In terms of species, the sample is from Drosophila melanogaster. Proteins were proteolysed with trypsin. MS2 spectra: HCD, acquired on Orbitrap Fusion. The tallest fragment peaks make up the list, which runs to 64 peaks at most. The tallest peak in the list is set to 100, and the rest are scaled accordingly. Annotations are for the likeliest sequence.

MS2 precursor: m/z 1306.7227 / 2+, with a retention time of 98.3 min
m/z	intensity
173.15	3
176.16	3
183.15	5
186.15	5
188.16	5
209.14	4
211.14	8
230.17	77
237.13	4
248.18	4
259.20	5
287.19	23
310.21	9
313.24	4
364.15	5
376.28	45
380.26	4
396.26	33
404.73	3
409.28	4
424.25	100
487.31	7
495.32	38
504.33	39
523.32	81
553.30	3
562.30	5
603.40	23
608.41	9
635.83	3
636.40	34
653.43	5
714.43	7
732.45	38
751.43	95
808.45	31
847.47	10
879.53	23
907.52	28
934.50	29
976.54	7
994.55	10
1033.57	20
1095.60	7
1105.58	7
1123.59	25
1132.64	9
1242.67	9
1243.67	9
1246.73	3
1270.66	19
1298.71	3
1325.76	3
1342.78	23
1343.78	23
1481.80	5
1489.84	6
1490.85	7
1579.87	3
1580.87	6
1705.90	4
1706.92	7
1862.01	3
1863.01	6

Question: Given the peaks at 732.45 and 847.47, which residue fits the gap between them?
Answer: Here the gap is 115.02, a match for aspartate (D) with its residue mass of 115.03.

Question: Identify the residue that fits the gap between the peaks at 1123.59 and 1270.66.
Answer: That is a gap of 147.07, so it matches phenylalanine (F) (residue mass 147.07).

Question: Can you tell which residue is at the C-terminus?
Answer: Lysine, K.

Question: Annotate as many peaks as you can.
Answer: 376.28 y1, 504.33 y2, 603.40 y3, 732.45 y4, 847.47 y5, 934.50 y6, 1033.57 y7, 1132.64 y8, 1342.78 y10, 1489.84 y11, 1862.01 y15, 287.19 b1, 424.25 b2, 523.32 b3, 636.40 b4, 751.43 b5, 808.45 b6, 907.52 b7, 994.55 b8, 1123.59 b9, 1270.66 b10, 635.83 b10 2+, 1579.87 b13, 487.31 y2-NH3, 714.43 y4-H2O, 1325.76 y10-NH3, 976.54 b8-H2O, 1105.58 b9-H2O, 259.20 a1, 396.26 a2, 495.32 a3, 608.41 a4, 879.53 a7, 1095.60 a9, 1242.67 a10, 183.15 internal PL-CO, 209.14 internal HV-CO, 211.14 internal PL, 237.13 internal HV, 310.21 internal PLV, 364.15 internal SEF, 409.28 internal PLVV, 230.17 cleaved tag, 1243.67 a10 isotope, 1343.78 y10 isotope, 1490.85 y11 isotope, 1580.87 b13 isotope, 1863.01 y15 isotope

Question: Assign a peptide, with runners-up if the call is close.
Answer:
1. (+229.16)-GHVIDGVSEFPLVVSDEVQK(+229.16) | 99%